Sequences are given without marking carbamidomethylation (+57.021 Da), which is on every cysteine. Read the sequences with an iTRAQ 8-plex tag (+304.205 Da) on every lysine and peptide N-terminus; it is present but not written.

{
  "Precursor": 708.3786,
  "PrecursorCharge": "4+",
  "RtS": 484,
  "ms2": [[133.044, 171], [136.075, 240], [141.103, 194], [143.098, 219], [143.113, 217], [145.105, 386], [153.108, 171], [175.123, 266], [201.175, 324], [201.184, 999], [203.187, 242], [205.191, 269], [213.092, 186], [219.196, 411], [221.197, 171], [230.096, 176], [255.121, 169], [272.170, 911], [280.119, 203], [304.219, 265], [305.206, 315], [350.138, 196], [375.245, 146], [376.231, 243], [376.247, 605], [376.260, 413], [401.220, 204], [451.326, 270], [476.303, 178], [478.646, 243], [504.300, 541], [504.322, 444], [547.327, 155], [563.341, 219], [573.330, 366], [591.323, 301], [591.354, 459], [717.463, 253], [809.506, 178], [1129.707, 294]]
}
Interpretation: AQSPCFGDDDPAKKEPR, probability 0.90
PTMs: only the fixed ones | Theoretical neutral mass: 2829.4848 Da | Precursor error: +0.2 ppm | Explained intensity: 29% | Cleavages seen: 5 of 16 | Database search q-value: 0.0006 | From protein: Secernin-1 (Scrn1, Q6AY84) | Location: 320-336 | Neutral mass: 2829.485 Da
Assignments: 272.170 y2 | 376.247 b1 | 504.300 b2 | 573.330 b3-18 | 717.463 y7^2 | 478.646 y7^3 | 563.341 a3 | 401.220 y3 | 133.044 C(cam) immonium

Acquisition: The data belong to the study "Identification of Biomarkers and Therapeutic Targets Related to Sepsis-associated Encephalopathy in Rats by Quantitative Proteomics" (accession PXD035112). Sample source (organism): Rattus norvegicus. Experimental condition: strain: Sprague-Dawley; material: whole brain tissue; time: 24 h after surgery; mixed groups: cecal ligation and puncture sepsis and sham surgery. Proteins were digested with trypsin. The experiment used TripleTOF 5600 as its mass spectrometer.